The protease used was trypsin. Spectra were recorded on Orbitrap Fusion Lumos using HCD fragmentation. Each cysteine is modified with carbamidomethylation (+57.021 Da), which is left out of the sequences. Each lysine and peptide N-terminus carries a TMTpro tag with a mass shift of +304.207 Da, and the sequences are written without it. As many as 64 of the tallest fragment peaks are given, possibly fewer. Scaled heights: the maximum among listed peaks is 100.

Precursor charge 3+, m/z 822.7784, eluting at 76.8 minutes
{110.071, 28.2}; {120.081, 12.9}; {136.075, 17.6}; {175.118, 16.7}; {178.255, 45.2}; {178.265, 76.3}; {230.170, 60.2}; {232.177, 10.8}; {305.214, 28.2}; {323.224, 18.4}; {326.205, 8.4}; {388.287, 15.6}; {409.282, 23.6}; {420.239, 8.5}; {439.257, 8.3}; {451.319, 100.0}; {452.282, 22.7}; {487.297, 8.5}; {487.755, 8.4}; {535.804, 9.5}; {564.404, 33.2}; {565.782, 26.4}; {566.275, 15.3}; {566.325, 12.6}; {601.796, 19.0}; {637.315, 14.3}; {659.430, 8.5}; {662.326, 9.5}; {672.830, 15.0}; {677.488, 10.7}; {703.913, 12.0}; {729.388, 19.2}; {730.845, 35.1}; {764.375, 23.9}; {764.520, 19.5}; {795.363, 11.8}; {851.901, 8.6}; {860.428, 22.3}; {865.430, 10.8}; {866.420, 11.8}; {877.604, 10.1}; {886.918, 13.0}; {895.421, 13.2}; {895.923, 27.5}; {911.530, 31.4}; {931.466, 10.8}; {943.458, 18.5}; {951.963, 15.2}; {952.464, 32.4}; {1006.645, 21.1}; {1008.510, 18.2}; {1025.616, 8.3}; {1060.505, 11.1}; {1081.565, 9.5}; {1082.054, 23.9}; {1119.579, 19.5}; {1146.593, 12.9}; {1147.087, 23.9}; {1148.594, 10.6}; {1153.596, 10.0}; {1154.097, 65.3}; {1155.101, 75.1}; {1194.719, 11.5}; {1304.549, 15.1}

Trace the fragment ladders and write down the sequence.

Given a precursor m/z of 822.7784 and a charge of 3+, the neutral mass equals 2465.313 Da.

The y series goes from the C-terminus, and its starting value is water plus a proton (19.018):
y1 451.319: +432.301 = K(+304.21)
y2 564.404: +113.085 = L/I
y3 677.488: +113.084 = L/I
y4 764.520: +87.032 = S
y5 877.604: +113.084 = L/I
y6 1006.645: +129.041 = E
Final y -> MH+: 1459.68 = a gap, left open

In the b series, reading runs from the N-terminus and begins at a proton (1.007):
b1 452.282: +451.275 = F with the terminal +304.21
b2 566.325: +114.043 = N
b3 729.388: +163.063 = Y
b4 860.428: +131.040 = M
b5 931.466: +71.038 = A
b6 1060.505: +129.039 = E

The complement of y 1006.645 lies 400.18 from b 1060.505: a gap, left open

Partial sequence: FNYMAE<gap 400.18>ELSLLK. L stands for leucine or isoleucine, which have the same mass.

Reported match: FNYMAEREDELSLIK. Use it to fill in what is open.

RED accounts for the 400.18 gap (calc. 400.171).
Its calculated mass is 2465.312 Da, and the precursor gives 2465.313.

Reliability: high
Interpreted peaks:
y_1: 451.32
y_2: 564.40
y_3: 677.49
y_4: 764.52
y_5: 877.60
y_6: 1006.65
y_9++: 703.91
b_1: 452.28
b_2: 566.33
b_3: 729.39
b_4: 860.43
b_5: 931.47
b_6: 1060.51
b_9++: 730.85
b_10++: 795.36
b_11++: 851.90
b_12++: 895.42
b_13++: 951.96
b_14++: 1008.51
b_13-NH3++: 943.46
F immonium: 120.08
Y immonium: 136.08
cleaved tag: 305.21
b_12++ M+1: 895.92
b_13++ M+1: 952.46